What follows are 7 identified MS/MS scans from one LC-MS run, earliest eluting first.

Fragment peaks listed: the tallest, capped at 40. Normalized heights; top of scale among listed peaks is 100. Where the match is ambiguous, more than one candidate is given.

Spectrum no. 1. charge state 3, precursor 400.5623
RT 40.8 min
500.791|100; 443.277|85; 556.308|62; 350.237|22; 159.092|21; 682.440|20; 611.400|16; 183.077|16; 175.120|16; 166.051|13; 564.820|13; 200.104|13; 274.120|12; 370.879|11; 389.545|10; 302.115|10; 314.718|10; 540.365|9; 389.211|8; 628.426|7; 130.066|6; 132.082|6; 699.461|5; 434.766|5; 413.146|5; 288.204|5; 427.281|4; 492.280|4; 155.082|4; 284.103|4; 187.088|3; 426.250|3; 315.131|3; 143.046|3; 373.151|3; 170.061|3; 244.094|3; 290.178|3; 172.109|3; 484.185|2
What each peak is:
175.120,y(1)
288.204,y(2)
628.426,y(5)
314.718,y(5)^2
699.461,y(6)
350.237,y(6)^2
443.277,y(7)^2
500.791,y(8)^2
564.820,y(9)^2
200.104,b(2)
315.131,b(3)
427.281,y(3)-NH3
540.365,y(4)-NH3
611.400,y(5)-NH3
682.440,y(6)-NH3
434.766,y(7)-NH3^2
492.280,y(8)-NH3^2
556.308,y(9)-NH3^2
183.077,b(2)-NH3
484.185,b(4)-NH3
172.109,a(2)
244.094,int(QD)
274.120,int(DW-CO)
302.115,int(DW)
373.151,int(DWA)
159.092,immonium W
Top hit: AQDWAAIRLR
How sure: almost certain
Monoisotopic mass: 1198.6571 Da; Matched intensity: 85%; Bonds covered: 7 of 9; Taxon: Homo sapiens; Order not shown by the fragments: A6-R8

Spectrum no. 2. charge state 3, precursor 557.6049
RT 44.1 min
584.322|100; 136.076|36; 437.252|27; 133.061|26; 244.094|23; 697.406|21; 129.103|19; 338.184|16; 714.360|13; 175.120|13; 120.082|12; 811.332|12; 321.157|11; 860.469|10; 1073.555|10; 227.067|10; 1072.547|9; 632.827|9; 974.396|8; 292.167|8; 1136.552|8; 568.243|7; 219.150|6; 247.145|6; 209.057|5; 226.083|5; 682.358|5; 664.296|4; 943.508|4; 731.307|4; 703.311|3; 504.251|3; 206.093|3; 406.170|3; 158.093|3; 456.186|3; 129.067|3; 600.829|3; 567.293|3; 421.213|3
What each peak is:
175.120,y(1)
338.184,y(2)
437.252,y(3)
584.322,y(4)
697.406,y(5)
860.469,y(6)
1136.552,y(8)
632.827,y(9)^2
714.360,y(10)^2
244.094,b(2)
664.296,b(5)
811.332,b(6)
406.170,b(6)^2
974.396,b(7)
158.093,y(1)-NH3
321.157,y(2)-NH3
567.293,y(4)-NH3
943.508,y(7)-CH4SO
1072.547,y(8)-CH4SO
600.829,y(9)-CH4SO^2
682.358,y(10)-CH4SO^2
226.083,b(2)-H2O
227.067,b(2)-NH3
219.150,int(FV-CO)
247.145,int(FV)
292.167,int(YK)
421.213,int(YKE)
568.243,int(YKEM[Oxidation])
120.082,immonium F
136.076,immonium Y
1073.555,y(8)-CH4SO iso1
Top hit: DQYKEM[Oxidation]YLFVYR
How sure: almost certain
Monoisotopic mass: 1669.7810 Da; Matched intensity: 85%; Bonds covered: 10 of 11; Taxon: Homo sapiens; Order not shown by the fragments: D1-Q2

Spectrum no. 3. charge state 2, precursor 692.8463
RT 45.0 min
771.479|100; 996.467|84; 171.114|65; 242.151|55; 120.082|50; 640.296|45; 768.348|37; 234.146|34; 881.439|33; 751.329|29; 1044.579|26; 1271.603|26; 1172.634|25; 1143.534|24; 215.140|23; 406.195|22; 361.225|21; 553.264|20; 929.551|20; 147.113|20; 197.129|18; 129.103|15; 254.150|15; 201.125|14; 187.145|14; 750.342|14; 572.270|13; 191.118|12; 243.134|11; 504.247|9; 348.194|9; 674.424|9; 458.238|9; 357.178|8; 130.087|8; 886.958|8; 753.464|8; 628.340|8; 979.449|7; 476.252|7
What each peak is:
147.113,y(1)
234.146,y(2)
406.195,y(4)
553.264,y(5)
640.296,y(6)
881.439,y(8)
996.467,y(9)
1143.534,y(10)
572.270,y(10)^2
1271.603,y(12)
171.114,b(2)
242.151,b(3)
504.247,b(5)
129.103,y(1)-H2O
130.087,y(1)-NH3
750.342,y(7)-H2O
751.329,y(7)-NH3
979.449,y(9)-NH3
476.252,a(5)
357.178,int(N[Deamidated]IQ)
120.082,immonium F
Top hit: IGAFN[Deamidated]IQSFGDSK
How sure: almost certain
Monoisotopic mass: 1383.6670 Da; Matched intensity: 60%; Bonds covered: 10 of 12; Taxon: Homo sapiens; Order not shown by the fragments: I6-Q7, G10-D11

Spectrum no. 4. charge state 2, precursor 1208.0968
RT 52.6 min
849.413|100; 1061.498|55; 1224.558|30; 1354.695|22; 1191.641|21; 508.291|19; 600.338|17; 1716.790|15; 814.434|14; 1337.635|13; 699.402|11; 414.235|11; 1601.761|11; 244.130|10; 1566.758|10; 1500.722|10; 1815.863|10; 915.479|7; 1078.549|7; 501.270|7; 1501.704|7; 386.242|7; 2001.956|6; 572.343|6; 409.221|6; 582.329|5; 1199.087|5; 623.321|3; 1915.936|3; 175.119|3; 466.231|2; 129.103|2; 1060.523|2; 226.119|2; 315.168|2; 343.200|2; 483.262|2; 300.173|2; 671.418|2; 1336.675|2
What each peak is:
175.119,y(1)
409.221,y(3)
508.291,y(4)
623.321,y(5)
849.413,y(7)
1061.498,y(9)
1224.558,y(10)
1337.635,y(11)
1500.722,y(12)
1601.761,y(13)
1716.790,y(14)
1815.863,y(15)
2001.956,y(17)
244.130,b(2)
315.168,b(3)
414.235,b(4)
501.270,b(5)
600.338,b(6)
699.402,b(7)
814.434,b(8)
915.479,b(9)
1078.549,b(10)
1191.641,b(11)
1354.695,b(12)
1566.758,b(14)
226.119,b(2)-H2O
483.262,b(5)-H2O
582.329,b(6)-H2O
1060.523,b(10)-H2O
1336.675,b(12)-H2O
386.242,a(4)
572.343,a(6)
1199.087,p-H2O^2
Top hit: KDAVSVVDTYLYPDPEDVFSR
How sure: almost certain
Monoisotopic mass: 2414.1642 Da; Matched intensity: 95%; Bonds covered: 16 of 20; Taxon: Homo sapiens; Order not shown by the fragments: K1-D2, P13-D14, P15-E16, F19-S20

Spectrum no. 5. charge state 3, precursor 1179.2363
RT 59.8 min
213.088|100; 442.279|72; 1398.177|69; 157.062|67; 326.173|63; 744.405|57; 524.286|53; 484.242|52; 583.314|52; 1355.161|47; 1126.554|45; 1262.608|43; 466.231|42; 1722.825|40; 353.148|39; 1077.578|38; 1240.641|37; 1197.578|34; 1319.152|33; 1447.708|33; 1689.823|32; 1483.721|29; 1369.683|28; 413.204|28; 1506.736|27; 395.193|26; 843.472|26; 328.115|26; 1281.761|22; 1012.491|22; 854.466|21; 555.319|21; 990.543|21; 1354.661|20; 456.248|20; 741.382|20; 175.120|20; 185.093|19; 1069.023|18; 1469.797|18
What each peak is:
175.120,y(1)
442.279,y(4)
744.405,y(7)
843.472,y(8)
990.543,y(9)
1077.578,y(10)
1240.641,y(11)
1369.683,y(12)
1506.736,y(13)
1722.825,y(15)
1262.608,y(22)^2
1319.152,y(23)^2
1354.661,y(24)^2
1398.177,y(25)^2
1447.708,y(26)^2
1126.554,y(31)^3
1012.491,b(10)
326.173,int(PDL)
413.204,int(PDLS)
484.242,int(PDLSA)
583.314,int(PDLSAV)
1355.161,y(24)^2 iso1
Top hit: [Carbamyl]-DPDLSAVSALMEQINSVSEHEYSFVSSQPLGR
How sure: highly likely
Monoisotopic mass: 3534.6573 Da; Matched intensity: 59%; Bonds covered: 16 of 31; Taxon: Homo sapiens; Order not shown by the fragments: P2-A6, M11-V17, S18-E19, S26-Q28, P29-G31

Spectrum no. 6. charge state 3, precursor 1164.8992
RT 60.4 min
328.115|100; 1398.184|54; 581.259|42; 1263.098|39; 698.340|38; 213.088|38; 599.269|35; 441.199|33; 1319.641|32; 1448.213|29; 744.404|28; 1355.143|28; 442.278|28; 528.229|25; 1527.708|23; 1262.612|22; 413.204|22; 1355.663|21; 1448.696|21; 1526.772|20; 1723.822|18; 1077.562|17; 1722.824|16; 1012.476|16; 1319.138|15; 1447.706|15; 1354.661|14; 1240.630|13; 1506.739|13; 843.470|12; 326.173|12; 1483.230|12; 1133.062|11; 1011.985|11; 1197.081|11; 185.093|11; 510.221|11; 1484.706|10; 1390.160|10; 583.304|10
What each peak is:
442.278,y(4)
744.404,y(7)
843.470,y(8)
1077.562,y(10)
1240.630,y(11)
1506.739,y(13)
1722.824,y(15)
1011.985,y(18)^2
1197.081,y(21)^2
1262.612,y(22)^2
1319.138,y(23)^2
1354.661,y(24)^2
1398.184,y(25)^2
1447.706,y(26)^2
1483.230,y(27)^2
213.088,b(2)
328.115,b(3)
441.199,b(4)
528.229,b(5)
599.269,b(6)
698.340,b(7)
510.221,b(5)-H2O
581.259,b(6)-H2O
185.093,a(2)
413.204,a(4)
326.173,int(PDL)
1319.641,y(23)^2 iso1
1448.213,y(26)^2 iso1
1723.822,y(15) iso1
Top hit: DPDLSAVSALMEQINSVSEHEYSFVSSQPLGR
How sure: almost certain
Monoisotopic mass: 3491.6515 Da; Matched intensity: 77%; Bonds covered: 18 of 31; Taxon: Homo sapiens; Order not shown by the fragments: D1-P2, E12-I14, N15-V17, S18-E19, H20-E21, S23-F24, S26-Q28, P29-R32

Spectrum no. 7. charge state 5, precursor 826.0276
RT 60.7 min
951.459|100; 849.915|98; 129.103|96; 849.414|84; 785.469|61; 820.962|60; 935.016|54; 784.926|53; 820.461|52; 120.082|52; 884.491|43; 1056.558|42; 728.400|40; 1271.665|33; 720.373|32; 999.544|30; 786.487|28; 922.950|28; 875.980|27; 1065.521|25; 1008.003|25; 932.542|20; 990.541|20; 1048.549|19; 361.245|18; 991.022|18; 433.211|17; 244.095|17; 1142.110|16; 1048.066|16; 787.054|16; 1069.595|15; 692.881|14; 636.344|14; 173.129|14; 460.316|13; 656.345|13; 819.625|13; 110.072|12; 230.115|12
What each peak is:
361.245,y(3)
460.316,y(4)
932.542,y(8)
1271.665,y(11)
636.344,y(11)^2
692.881,y(12)^2
728.400,y(13)^2
820.461,y(15)^2
884.491,y(16)^2
935.016,y(17)^2
1056.558,y(19)^2
656.345,b(12)^2
720.373,b(13)^2
849.414,b(15)^2
922.950,b(16)^2
951.459,b(17)^2
1008.003,b(18)^2
1065.521,b(19)^2
787.054,b(21)^3
129.103,y(1)-H2O
875.980,y(16)-NH3^2
990.541,y(18)-NH3^2
173.129,a(2)
230.115,int(QT)
244.095,int(DQ)
433.211,int(FGLD)
110.072,immonium H
120.082,immonium F
820.962,y(15)^2 iso1
849.915,b(15)^2 iso1
Top hit: SLKPQSATVHDFQEEFGLDQTQALAISDHFPVEVTLK
How sure: almost certain
Monoisotopic mass: 4125.0695 Da; Matched intensity: 80%; Bonds covered: 16 of 36; Taxon: Homo sapiens; Order not shown by the fragments: S1-F12, A23-L24, S27-H29, F30-E33, T35-K37

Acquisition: Organism(s): Homo sapiens. Digestion: trypsin. How were the ions fragmented? By HCD.